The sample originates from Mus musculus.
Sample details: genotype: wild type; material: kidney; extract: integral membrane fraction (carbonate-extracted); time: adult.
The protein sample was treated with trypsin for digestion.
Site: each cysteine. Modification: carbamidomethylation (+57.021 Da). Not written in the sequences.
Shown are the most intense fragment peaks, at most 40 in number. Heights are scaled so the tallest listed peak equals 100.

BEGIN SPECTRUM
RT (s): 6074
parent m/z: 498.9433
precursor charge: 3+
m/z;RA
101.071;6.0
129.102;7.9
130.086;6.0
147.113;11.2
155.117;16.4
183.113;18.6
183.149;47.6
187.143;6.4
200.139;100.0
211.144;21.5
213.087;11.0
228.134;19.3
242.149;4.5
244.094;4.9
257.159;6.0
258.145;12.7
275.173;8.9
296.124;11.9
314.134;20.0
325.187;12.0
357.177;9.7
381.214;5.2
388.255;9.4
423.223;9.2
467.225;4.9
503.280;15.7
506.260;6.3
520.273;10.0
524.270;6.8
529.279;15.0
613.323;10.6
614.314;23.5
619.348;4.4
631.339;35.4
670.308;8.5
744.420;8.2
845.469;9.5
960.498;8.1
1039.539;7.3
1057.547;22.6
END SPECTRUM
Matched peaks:
| m/z | ion |
|---|---|
| 200.139 | a2 |
| 183.149 | internal LP-CO |
| 631.339 | y5 |
| 614.314 | y5-NH3 |
| 1057.547 | y9 |
| 211.144 | internal LP |
| 314.134 | internal PDT |
| 228.134 | b2 |
| 503.280 | y4 |
| 529.279 | y9 2+ |
| 258.145 | y2-NH3 |
| 325.187 | b3 |
| 296.124 | internal PDT-H2O |
| 147.113 | y1 |
| 213.087 | internal PD |
| 613.323 | y5-H2O |
| 520.273 | y9-H2O 2+ |
| 357.177 | internal IQD |
| 845.469 | y7 |
| 388.255 | y3 |
| 423.223 | internal PLPD |
| 275.173 | y2 |
| 744.420 | y6 |
| 960.498 | y8 |
| 129.102 | y1-H2O |
| 1039.539 | y9-H2O |
| 524.270 | internal PLPDT |
| 130.086 | y1-NH3 |
| 101.071 | imm(Q) |
| 257.159 | y2-H2O |
| 244.094 | internal QD |
| 242.149 | internal IQ |
Likeliest peptide: NLPLPDTIQDIQK
Certainty: 0.99
Close rivals: none close
Calculated mass: 1493.8090 Da | Mass error: -0.6 ppm | Explained intensity: 88% | Backbone bonds with an ion: 11 of 12 | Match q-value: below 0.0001 | Source protein: Solute carrier family 22 member 12 (Slc22a12, Q8CFZ5) | Protein positions: 520-532 | Species: Mus musculus | Order taken from the database: N1-L2